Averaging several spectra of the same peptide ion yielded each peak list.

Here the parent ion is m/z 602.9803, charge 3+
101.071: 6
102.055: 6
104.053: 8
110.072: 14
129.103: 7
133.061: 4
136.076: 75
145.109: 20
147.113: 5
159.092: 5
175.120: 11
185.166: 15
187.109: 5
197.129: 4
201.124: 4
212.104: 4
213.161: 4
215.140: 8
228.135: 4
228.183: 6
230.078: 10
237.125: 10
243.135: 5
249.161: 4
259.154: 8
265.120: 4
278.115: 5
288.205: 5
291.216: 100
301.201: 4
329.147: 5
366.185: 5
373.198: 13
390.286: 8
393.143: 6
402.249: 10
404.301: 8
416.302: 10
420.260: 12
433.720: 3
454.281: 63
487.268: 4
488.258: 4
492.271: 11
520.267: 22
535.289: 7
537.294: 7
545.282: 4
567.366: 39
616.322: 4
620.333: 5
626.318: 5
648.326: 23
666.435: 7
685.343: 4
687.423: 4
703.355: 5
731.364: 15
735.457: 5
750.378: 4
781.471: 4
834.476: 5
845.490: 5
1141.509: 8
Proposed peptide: (+144.10)-NNFQTYNDVLYK(+144.10) (confidence 99%)
Formula: C77[13C]6H123N19[15N]2O24
Backbone bonds with an ion: 8 of 11
Residues the ladder does not order: T5-D8
Marked peaks:
101.071: 6 [imm Q]
102.055: 6 [?]
104.053: 8 [?]
110.072: 14 [?]
129.103: 7 [?]
133.061: 4 [?]
136.076: 75 [imm Y]
145.109: 20 [tag ion]
147.113: 5 [?]
159.092: 5 [?]
175.120: 11 [?]
185.166: 15 [int VL-CO]
187.109: 5 [?]
197.129: 4 [?]
201.124: 4 [?]
212.104: 4 [?]
213.161: 4 [int VL]
215.140: 8 [?]
228.135: 4 [?]
228.183: 6 [?]
230.078: 10 [int ND]
237.125: 10 [int TY-CO]
243.135: 5 [?]
249.161: 4 [?]
259.154: 8 [b1+]
265.120: 4 [int TY]
278.115: 5 [int YN]
288.205: 5 [?]
291.216: 100 [y1+]
301.201: 4 [?]
329.147: 5 [int NDV]
366.185: 5 [?]
373.198: 13 [b2+]
390.286: 8 [?]
393.143: 6 [int YND]
402.249: 10 [?]
404.301: 8 [?]
416.302: 10 [?]
420.260: 12 [?]
433.720: 3 [?]
454.281: 63 [y2+]
487.268: 4 [?]
488.258: 4 [?]
492.271: 11 [a3+]
520.267: 22 [b3+]
535.289: 7 [?]
537.294: 7 [?]
545.282: 4 [?]
567.366: 39 [y3+]
616.322: 4 [?]
620.333: 5 [a4+]
626.318: 5 [?]
648.326: 23 [b4+]
666.435: 7 [y4+]
685.343: 4 [?]
687.423: 4 [?]
703.355: 5 [?]
731.364: 15 [b5-H2O+]
735.457: 5 [?]
750.378: 4 [?]
781.471: 4 [?]
834.476: 5 [?]
845.490: 5 [?]
1141.509: 8 [b8+]

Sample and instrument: Species: Plasmodium falciparum. Fragmented using HCD.